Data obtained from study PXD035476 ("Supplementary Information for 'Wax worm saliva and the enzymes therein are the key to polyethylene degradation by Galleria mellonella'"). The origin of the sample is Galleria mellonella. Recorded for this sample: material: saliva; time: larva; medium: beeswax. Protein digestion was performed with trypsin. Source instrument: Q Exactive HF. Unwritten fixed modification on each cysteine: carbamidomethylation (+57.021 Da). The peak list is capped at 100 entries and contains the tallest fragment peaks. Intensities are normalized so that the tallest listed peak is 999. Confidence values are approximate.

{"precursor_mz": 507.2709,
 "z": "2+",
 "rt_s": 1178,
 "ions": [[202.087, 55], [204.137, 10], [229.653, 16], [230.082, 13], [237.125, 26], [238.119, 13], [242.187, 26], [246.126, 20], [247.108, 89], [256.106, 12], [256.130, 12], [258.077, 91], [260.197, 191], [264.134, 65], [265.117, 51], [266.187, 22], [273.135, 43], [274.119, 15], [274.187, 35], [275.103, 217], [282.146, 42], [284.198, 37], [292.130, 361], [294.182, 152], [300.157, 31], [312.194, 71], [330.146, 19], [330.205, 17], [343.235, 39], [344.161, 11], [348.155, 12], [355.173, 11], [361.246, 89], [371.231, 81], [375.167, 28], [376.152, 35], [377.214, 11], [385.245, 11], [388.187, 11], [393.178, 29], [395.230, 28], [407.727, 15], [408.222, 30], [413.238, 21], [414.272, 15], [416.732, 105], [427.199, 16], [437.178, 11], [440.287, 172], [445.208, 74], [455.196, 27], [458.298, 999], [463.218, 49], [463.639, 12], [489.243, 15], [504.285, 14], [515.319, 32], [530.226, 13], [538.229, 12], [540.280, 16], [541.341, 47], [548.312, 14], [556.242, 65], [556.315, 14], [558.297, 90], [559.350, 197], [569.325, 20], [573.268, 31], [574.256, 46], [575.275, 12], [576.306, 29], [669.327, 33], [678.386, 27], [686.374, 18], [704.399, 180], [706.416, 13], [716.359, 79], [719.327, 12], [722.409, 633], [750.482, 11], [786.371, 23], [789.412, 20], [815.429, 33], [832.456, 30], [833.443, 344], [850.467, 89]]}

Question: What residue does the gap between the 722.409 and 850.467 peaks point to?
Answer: gap=128.058; residue=glutamine (Q); residue mass=128.059

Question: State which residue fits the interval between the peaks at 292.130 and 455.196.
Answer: The peaks are 163.066 apart, matching tyrosine (Y) with residue mass 163.063.

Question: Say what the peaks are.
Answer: 458.30 is y4 | 722.41 is y6 | 292.13 is b2 | 833.44 is y7-NH3 | 275.10 is b2-NH3 | 559.35 is y5 | 260.20 is y2 | 704.40 is y6-H2O | 440.29 is y4-H2O | 294.18 is PTI-H2O internal | 416.73 is y7-H2O(2+) | 361.25 is y3 | 850.47 is y7 | 247.11 is YT-H2O internal | 312.19 is PTI internal | 264.13 is a2 | 556.24 is b4 | 265.12 is YT internal | 463.22 is YTPT internal | 541.34 is y5-H2O | 282.15 is TPT-H2O internal | 343.24 is y3-H2O | 300.16 is TPT internal | 832.46 is y7-H2O | 393.18 is QYT internal | 375.17 is QYT-H2O internal | 455.20 is b3 | 242.19 is y2-H2O | 237.13 is YT-CO internal | 413.24 is TPTI internal | 229.65 is y4(2+) | 427.20 is a3 | 274.12 is b2-H2O | 538.23 is b4-H2O

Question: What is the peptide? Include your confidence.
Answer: YQYTPTIK
How sure: 99%
Lower-ranked matches: none found

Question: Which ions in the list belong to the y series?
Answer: y2, y3, y4, y5, y6 and y7.